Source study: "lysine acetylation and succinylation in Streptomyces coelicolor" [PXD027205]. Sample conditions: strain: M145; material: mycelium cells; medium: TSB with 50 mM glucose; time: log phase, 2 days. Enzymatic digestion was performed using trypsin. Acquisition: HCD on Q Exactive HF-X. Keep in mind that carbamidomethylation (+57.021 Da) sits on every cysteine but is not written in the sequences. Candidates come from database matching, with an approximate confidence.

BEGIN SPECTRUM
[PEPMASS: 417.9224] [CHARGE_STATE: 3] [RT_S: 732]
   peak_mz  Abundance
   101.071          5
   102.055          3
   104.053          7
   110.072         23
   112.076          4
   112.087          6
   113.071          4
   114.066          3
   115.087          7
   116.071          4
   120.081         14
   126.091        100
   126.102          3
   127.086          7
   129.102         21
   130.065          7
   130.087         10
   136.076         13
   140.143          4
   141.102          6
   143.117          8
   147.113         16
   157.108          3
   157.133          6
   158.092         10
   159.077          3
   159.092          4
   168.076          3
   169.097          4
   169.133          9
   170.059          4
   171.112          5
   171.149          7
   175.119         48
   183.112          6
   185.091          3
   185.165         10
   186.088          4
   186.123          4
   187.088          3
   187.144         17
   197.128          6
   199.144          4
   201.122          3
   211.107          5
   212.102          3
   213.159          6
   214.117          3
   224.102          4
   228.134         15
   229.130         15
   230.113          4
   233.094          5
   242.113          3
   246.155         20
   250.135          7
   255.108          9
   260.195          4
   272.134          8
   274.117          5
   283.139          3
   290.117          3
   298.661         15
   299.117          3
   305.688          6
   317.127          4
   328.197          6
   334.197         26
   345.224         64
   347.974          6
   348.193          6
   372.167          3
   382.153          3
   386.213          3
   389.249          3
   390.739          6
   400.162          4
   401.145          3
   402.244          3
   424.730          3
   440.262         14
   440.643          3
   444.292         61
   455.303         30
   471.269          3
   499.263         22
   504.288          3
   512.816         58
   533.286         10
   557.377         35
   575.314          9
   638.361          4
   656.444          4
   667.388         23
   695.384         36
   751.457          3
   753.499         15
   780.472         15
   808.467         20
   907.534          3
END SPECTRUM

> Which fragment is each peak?
- y1+ +R, 175.119
- y2+ +A, 246.155
- y3+ +V, 345.224
- y4+ +V, 444.292
- y5+ +L, 557.377
- y6+ +V, 656.444
- y7+ +P, 753.499
- y8++ +R, 455.303
- y9++ +D, 512.816
- b2+ +GK[+42.0106], 228.134
- b4+ +DR, 499.263
- b4++, 250.135
- b5++ +P, 298.661
- b6+ +V, 695.384
- b6++, 348.193
- b7+ +L, 808.467
- b8+ +V, 907.534
- y1-H2O+, 157.108
- y1-NH3+, 158.092
- y2-NH3+, 229.130
- y3-NH3+, 328.197
- b2-NH3+, 211.107
- a4+, 471.269
- a6+, 667.388
- a7+, 780.472
- int PV-CO, 169.133
- int VA, 171.112
- int VV-CO, 171.149
- int VL-CO, 185.165
- int PV, 197.128
- int VV, 199.144
- int VL, 213.159
- int DR, 272.134
- immonium R-NH3, 112.087
- immonium K(ac)-NH3, 126.091
- immonium K(ac), 143.117

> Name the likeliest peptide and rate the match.
GK[+42.0106]DRPVLVVAR - 99%

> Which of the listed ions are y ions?
y1, y2, y3, y4, y5, y6, y7, y8 and y9.

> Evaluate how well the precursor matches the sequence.
By calculation the m/z is 417.9226, which means an error of -0.4 ppm.

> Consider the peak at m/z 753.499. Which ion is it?
m/z 753.499 is assigned as y7+, that is, the last 7 residues (PVLVVAR), charge 1+.